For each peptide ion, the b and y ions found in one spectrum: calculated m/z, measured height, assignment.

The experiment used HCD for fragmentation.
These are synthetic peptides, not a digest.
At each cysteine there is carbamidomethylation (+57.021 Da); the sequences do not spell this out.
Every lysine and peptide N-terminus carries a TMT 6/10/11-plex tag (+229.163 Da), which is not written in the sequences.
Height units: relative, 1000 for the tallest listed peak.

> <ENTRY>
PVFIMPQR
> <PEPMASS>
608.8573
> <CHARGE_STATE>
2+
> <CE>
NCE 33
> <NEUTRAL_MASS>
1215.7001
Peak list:
peak 175.1190 820 = y1
peak 400.2303 260 = y3
peak 426.2914 360 = b2
peak 531.2708 150 = y4
peak 573.3598 440 = b3
peak 644.3549 200 = y5
peak 686.4438 730 = b4
peak 791.4233 420 = y6
peak 817.4844 1000 = b5
peak 890.4917 210 = y7
peak 1042.5957 280 = b7

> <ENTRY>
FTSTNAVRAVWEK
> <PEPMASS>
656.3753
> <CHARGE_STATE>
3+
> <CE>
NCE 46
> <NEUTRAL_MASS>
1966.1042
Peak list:
peak 376.2757 1000 = y1
peak 377.2386 300 = b1
peak 478.2863 210 = b2
peak 505.3183 380 = y2
peak 509.3058 40 = y6^2
peak 553.8114 80 = b8^2
peak 565.3184 180 = b3
peak 666.3660 220 = b4
peak 691.3976 360 = y3
peak 780.4089 380 = b5
peak 790.4661 130 = y4
peak 851.4460 270 = b6
peak 861.5032 130 = y5
peak 950.5145 70 = b7

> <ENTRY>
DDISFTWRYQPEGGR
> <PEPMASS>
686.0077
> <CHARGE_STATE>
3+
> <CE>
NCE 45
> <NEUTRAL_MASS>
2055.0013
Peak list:
peak 175.1190 450 = y1
peak 232.1404 50 = y2
peak 258.1323 20 = y5^2
peak 289.1619 540 = y3
peak 345.1971 330 = b1
peak 418.2045 70 = y4
peak 460.2241 1000 = b2
peak 481.7438 20 = y8^2
peak 515.2573 360 = y5
peak 573.3082 310 = b3
peak 574.7834 20 = y9^2
peak 625.3073 60 = y10^2
peak 625.8220 100 = b8^2
peak 643.3158 120 = y6
peak 660.3402 400 = b4
peak 698.8415 10 = y11^2
peak 707.3536 30 = b9^2
peak 742.3575 10 = y12^2
peak 771.3829 40 = b10^2
peak 798.8995 60 = y13^2
peak 806.3792 220 = y7
peak 807.4086 190 = b5
peak 856.4130 20 = y14^2
peak 908.4563 90 = b6
peak 941.4521 30 = b14^2
peak 1094.5356 20 = b7

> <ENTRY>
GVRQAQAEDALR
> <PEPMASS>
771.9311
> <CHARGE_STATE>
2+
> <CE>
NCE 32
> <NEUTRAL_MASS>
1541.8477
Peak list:
peak 175.1190 550 = y1
peak 288.2030 20 = y2
peak 359.2401 1000 = y3
peak 386.2601 40 = b2
peak 470.7799 30 = b7^2
peak 474.2671 150 = y4
peak 535.3012 20 = b8^2
peak 542.3612 80 = b3
peak 592.8147 320 = b9^2
peak 628.3333 150 = b10^2
peak 628.8389 90 = y11^2
peak 674.3468 20 = y6
peak 684.8753 200 = b11^2
peak 873.4424 50 = y8
peak 940.5526 30 = b7
peak 1001.5010 100 = y9
peak 1069.5952 100 = b8
peak 1184.6221 860 = b9
peak 1255.6592 70 = b10
peak 1256.6705 30 = y11
peak 1368.7433 260 = b11

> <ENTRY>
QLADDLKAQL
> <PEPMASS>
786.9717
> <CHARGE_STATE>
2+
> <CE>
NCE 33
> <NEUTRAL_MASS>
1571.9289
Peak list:
peak 260.1605 20 = y2
peak 358.2288 700 = b1
peak 471.3128 350 = b2
peak 542.3500 190 = b3
peak 621.8765 590 = b7^2
peak 657.3769 1000 = b4
peak 688.4555 170 = y4
peak 721.4244 890 = b9^2
peak 772.4039 680 = b5
peak 801.5396 570 = y5
peak 885.4879 110 = b6
peak 916.5665 330 = y6
peak 1031.5934 130 = y7
peak 1102.6306 210 = y8
peak 1215.7146 250 = y9

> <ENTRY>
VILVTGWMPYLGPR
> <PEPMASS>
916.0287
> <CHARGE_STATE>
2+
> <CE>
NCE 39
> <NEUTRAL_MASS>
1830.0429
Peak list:
peak 175.1190 60 = y1
peak 272.1717 70 = y2
peak 329.1932 110 = y3
peak 329.2386 1000 = b1
peak 442.3227 710 = b2
peak 555.4067 560 = b3
peak 654.4752 300 = b4
peak 702.3933 230 = y6
peak 755.5228 100 = b5
peak 812.5443 210 = b6
peak 833.4338 70 = y7
peak 998.6236 110 = b7
peak 1076.5345 230 = y9
peak 1129.6641 100 = b8
peak 1177.5823 390 = y10
peak 1276.6506 350 = y11
peak 1389.7347 360 = y12
peak 1502.8188 340 = y13